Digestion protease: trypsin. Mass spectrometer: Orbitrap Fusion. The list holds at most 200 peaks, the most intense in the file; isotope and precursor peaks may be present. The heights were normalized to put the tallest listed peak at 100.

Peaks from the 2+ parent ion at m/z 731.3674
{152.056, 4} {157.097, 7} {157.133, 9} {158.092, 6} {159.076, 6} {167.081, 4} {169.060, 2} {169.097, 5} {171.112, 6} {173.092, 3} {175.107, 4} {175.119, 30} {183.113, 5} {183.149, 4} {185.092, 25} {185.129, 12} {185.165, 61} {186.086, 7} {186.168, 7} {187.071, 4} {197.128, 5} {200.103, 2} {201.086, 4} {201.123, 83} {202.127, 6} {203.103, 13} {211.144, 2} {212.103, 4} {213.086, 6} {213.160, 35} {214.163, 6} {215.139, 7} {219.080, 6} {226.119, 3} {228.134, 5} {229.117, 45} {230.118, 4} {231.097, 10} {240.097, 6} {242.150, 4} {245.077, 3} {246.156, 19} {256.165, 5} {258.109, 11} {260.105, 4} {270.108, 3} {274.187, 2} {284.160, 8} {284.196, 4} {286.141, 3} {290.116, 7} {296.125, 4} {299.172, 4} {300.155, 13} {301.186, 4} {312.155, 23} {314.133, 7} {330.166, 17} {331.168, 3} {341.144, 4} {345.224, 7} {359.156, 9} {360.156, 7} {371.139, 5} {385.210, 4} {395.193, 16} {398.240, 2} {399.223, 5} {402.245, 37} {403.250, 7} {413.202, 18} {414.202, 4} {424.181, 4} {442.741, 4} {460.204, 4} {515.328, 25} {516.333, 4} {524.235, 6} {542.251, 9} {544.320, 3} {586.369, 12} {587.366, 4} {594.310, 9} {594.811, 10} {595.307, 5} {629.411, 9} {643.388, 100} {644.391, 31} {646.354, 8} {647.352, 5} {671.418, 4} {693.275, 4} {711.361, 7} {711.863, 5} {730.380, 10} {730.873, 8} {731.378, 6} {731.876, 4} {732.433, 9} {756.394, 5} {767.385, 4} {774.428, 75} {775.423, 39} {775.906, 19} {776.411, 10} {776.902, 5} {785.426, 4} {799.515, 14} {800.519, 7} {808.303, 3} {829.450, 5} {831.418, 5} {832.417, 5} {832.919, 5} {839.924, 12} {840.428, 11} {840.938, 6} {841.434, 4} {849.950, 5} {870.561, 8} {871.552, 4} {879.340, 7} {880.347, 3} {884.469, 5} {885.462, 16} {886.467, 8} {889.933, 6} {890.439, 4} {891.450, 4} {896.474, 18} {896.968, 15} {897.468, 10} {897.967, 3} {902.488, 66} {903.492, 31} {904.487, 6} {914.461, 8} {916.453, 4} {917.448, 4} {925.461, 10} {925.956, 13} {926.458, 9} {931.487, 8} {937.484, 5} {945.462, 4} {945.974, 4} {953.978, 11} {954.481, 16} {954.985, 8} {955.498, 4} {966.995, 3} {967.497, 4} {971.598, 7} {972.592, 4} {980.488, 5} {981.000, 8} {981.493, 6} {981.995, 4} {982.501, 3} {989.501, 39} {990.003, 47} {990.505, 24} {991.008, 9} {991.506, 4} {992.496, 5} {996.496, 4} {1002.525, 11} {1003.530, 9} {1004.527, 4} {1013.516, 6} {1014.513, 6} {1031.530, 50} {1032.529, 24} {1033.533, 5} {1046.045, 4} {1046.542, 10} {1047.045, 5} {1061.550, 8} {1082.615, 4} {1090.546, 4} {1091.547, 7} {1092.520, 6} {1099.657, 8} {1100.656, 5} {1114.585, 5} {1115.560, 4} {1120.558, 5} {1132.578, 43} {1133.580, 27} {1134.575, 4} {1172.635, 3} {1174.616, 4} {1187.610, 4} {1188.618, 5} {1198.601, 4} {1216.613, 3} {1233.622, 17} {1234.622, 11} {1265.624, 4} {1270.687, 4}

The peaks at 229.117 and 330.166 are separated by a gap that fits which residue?
The gap amounts to 101.049; the matching residue is threonine (T) at residue mass 101.048.

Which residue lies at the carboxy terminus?
Residue: arginine (R).

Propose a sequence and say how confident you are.
DLTTEQMGALGVAR - 90%

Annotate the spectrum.
175.12: y1, 246.16: y2, 345.22: y3, 402.25: y4, 515.33: y5, 586.37: y6, 643.39: y7, 774.43: y8, 902.49: y9, 1031.53: y10, 1132.58: y11, 1233.62: y12, 229.12: b2, 330.17: b3, 158.09: y1-NH3, 885.46: y9-NH3, 1013.52: y10-H2O, 1115.56: y11-NH3, 312.16: b3-H2O, 413.20: b4-H2O, 201.12: a2, 157.10: internal GV, 157.13: internal AL-CO, 171.11: internal LG, 175.11: internal TT-CO, 185.09: internal TT-H2O, 185.13: internal AL, 197.13: internal LT-H2O, 203.10: internal TT, 213.09: internal TE-H2O, 215.14: internal LT, 228.13: internal GVA, 231.10: internal TE, 240.10: internal EQ-H2O, 242.15: internal GAL, 258.11: internal EQ, 260.11: internal QM, 299.17: internal GALG, 341.14: internal TEQ-H2O, 359.16: internal TEQ, 460.20: internal TTEQ, 202.13: a2 isotope, 331.17: b3 isotope, 403.25: y4 isotope, 414.20: b4-H2O isotope, 516.33: y5 isotope, 644.39: y7 isotope, 886.47: y9-NH3 isotope, 903.49: y9 isotope, 1014.51: y10-H2O isotope, 1032.53: y10 isotope, 1033.53: y10 2nd isotope, 1133.58: y11 isotope, 1134.58: y11 2nd isotope, 1234.62: y12 isotope

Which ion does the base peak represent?
Peak m/z 643.388 -> y7: the last 7 residues (GALGVAR), charge 1+.

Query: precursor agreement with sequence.
m/z calculated: 731.3719. Resulting error: -6.2 ppm.

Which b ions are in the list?
b2 and b3.

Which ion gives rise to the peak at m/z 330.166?
The m/z 330.166 peak is b3, meaning the first 3 residues (DLT), charge 1+.